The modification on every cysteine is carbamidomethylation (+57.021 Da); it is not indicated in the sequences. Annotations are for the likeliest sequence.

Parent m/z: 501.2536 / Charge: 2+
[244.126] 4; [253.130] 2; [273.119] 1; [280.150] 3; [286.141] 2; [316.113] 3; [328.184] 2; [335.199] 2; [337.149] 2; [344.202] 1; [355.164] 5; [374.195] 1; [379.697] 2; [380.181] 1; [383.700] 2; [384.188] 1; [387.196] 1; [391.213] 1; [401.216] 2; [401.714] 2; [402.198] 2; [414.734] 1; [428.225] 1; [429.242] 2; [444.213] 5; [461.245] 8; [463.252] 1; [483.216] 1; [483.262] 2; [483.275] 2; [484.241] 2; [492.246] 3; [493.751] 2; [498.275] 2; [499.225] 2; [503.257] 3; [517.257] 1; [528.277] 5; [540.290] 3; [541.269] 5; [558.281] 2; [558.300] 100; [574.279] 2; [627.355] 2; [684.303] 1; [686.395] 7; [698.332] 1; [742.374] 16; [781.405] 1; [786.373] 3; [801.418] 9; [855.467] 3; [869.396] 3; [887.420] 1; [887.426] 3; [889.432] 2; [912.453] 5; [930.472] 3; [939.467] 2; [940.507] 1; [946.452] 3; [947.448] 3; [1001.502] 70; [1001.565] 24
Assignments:
- 316.113: b(3)
- 384.188: internal-PGTGA
- 387.196: y(4)-NH3
- 401.216: y(8)²⁺
- 444.213: b(4)
- 461.245: y(5)
- 492.246: prec-H2O²⁺
- 540.290: y(6)-H2O
- 541.269: b(5)
- 558.300: y(6)
- 686.395: y(7)
- 801.418: y(8)
- 912.453: y(9)-H2O
- 930.472: y(9)
- 1001.502: prec
Assignment: AEDKPGTGAR - 0.99
Elemental formula: C40H68N14O16; Monoisotopic mass: 1000.4938 Da; Precursor mass error: -1.1 ppm; Share of listed intensity explained: 62%; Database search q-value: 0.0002; Source protein: M14 peptidase-family protein (CCNA_01036, A0A0H3C6B8); Neutral mass: 1000.493 Da

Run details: Source organism: Caulobacter vibrioides NA1000. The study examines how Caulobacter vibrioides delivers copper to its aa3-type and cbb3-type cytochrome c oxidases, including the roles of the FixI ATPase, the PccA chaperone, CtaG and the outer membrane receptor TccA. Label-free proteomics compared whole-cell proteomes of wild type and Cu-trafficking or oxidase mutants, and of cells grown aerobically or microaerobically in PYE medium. Sample details: strain: NA1000; material: whole cells. Proteins were digested with trypsin. Note that the instrument was timsTOF Pro.